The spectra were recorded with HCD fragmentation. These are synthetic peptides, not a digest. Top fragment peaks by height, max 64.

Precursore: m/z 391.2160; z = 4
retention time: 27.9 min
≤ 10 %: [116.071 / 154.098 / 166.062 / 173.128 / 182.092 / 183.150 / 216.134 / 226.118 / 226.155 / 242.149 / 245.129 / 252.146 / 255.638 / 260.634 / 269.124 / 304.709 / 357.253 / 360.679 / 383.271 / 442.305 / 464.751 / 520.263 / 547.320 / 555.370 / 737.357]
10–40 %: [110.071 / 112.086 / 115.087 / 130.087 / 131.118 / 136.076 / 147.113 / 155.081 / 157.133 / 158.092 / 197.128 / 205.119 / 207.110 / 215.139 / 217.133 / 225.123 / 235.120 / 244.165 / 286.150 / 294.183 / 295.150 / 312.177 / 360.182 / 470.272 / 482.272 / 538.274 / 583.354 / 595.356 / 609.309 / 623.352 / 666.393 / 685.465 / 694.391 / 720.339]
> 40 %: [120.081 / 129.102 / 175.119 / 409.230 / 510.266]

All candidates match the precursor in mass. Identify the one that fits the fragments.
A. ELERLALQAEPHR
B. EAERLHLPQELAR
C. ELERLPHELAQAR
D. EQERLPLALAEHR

A, peptide ELERLALQAEPHR.

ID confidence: confident
Annotation: 110.071 [H immonium]; 112.086 [R-NH3 immonium]; 158.092 [y1-NH3]; 175.119 [y1]; 205.119 [y3^2]; 215.139 [a2]; 225.123 [b2-H2O]; 235.120 [int. PH]; 242.149 [int. LQ]; 255.638 [b4-H2O^2]; 260.634 [y4-H2O^2]; 286.150 [int. ER]; 295.150 [y2-NH3]; 312.177 [y2]; 360.182 [y6-H2O^2]; 409.230 [y3]; 470.272 [int. ERLA]; 510.266 [b4-H2O]; 520.263 [y4-H2O]; 538.274 [y4]; 609.309 [y5]; 623.352 [b5-H2O]; 694.391 [b6-H2O]; 720.339 [y6-NH3]